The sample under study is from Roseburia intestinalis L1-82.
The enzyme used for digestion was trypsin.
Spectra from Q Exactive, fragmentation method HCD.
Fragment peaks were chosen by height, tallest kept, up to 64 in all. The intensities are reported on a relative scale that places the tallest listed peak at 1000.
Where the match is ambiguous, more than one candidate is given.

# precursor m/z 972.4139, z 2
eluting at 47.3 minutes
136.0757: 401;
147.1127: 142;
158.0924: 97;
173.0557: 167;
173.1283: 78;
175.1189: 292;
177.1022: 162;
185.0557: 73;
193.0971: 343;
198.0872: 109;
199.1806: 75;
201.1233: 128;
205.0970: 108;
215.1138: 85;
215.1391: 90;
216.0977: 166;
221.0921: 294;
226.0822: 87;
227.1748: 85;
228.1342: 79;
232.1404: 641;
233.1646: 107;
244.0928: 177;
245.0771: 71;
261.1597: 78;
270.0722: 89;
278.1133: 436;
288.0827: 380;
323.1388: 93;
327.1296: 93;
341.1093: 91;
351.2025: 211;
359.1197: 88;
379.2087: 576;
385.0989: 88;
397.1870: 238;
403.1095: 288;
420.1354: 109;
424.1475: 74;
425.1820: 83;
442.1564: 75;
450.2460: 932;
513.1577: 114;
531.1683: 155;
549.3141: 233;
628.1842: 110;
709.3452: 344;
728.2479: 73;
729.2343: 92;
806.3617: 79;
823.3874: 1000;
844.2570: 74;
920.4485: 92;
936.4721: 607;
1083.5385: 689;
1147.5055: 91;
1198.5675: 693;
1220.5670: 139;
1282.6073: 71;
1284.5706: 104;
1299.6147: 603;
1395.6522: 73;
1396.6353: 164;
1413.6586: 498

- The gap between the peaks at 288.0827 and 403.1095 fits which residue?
  The gap equals 115.0268 and corresponds to aspartate (D), which has a residue mass of 115.0269.

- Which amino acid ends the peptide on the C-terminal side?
  Arginine, R.

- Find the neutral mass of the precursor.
  Take the m/z, subtract 1.00728, multiply what remains by 2, and you get 1942.813 Da.

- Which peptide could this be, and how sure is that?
  DGDDQNTDFINC[+57.0215]VAFGR
Probability: 0.99
Alternative assignments: none

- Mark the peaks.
  158.0924 y1-17; 173.0557 b2; 175.1189 y1; 177.1022 int. FG-28; 198.0872 int. NT-18; 205.0970 int. FG; 215.1138 y2-17; 216.0977 int. NT; 228.1342 int. IN; 232.1404 y2; 233.1646 int. FI-28; 244.0928 int. DQ; 261.1597 int. FI; 270.0722 b3-18; 288.0827 b3; 359.1197 int. DDQ; 379.2087 y3; 385.0989 b4-18; 403.1095 b4; 450.2460 y4; 513.1577 b5-18; 531.1683 b5; 549.3141 y5; 628.1842 b6-17; 709.3452 y6; 728.2479 b7-18; 729.2343 b7-17; 806.3617 y7-17; 823.3874 y7; 844.2570 b8-17; 936.4721 y8; 1083.5385 y9; 1198.5675 y10; 1299.6147 y11; 1395.6522 y12-18; 1396.6353 y12-17; 1413.6586 y12

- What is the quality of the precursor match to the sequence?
  A theoretical m/z of 972.4131 puts the error at +0.9 ppm.

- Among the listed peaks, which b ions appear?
  b2, b3, b4 and b5.